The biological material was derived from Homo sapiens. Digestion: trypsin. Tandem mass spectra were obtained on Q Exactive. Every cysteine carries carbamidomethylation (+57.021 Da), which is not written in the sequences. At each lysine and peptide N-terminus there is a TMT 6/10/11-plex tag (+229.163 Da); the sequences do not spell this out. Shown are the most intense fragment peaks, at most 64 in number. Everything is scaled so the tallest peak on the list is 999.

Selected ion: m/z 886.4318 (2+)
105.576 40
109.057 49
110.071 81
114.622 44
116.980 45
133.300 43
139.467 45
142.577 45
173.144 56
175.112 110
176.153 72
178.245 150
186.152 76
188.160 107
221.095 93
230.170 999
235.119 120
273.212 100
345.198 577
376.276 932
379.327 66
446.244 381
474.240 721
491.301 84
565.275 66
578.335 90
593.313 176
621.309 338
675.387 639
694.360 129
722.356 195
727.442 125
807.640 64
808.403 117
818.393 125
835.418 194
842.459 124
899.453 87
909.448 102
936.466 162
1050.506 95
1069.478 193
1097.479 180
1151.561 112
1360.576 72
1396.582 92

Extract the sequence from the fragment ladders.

For precursor m/z 886.4318 and charge 2+: neutral mass 1770.849 Da.

y ladder as read from the C-terminus, with water plus a proton (19.018) as the base:
y1 376.276: +357.258 = K(+229.16)
y2 491.301: +115.025 = D
y3 578.335: +87.034 = S
y4 675.387: +97.052 = P
y5 835.418: +160.031 = C(+57.02)
y6 936.466: +101.048 = T
y7 1050.506: +114.040 = N
y8 1151.561: +101.055 = T
Step from the final y ion to the whole peptide (MH+): 620.30 = an unassigned stretch

With a proton (1.007) as the starting point, the b ladder from the N-terminus reads:
b1 345.198: +344.191 = D with the terminal +229.16
b2 474.240: +129.042 = E
b3 621.309: +147.069 = F
b4 722.356: +101.047 = T
b? 1097.479: +375.123 = an unassigned stretch
b? 1396.582: +299.103 = an unassigned stretch
Delta (MH+ - H2O - last b): 357.26 = K(+229.16)

The peptide DEFTNTCPSDK is the match, with a theoretical mass of 1770.850 Da.

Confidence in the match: very strong
Peak annotations: [(376.276, "y1"), (491.301, "y2"), (578.335, "y3"), (675.387, "y4"), (835.418, "y5"), (936.466, "y6"), (1050.506, "y7"), (1151.561, "y8"), (345.198, "b1"), (474.240, "b2"), (621.309, "b3"), (722.356, "b4"), (1097.479, "b7"), (1396.582, "b10"), (818.393, "b5-18"), (446.244, "a2"), (593.313, "a3"), (694.360, "a4"), (1069.478, "a7"), (230.170, "tag ion")]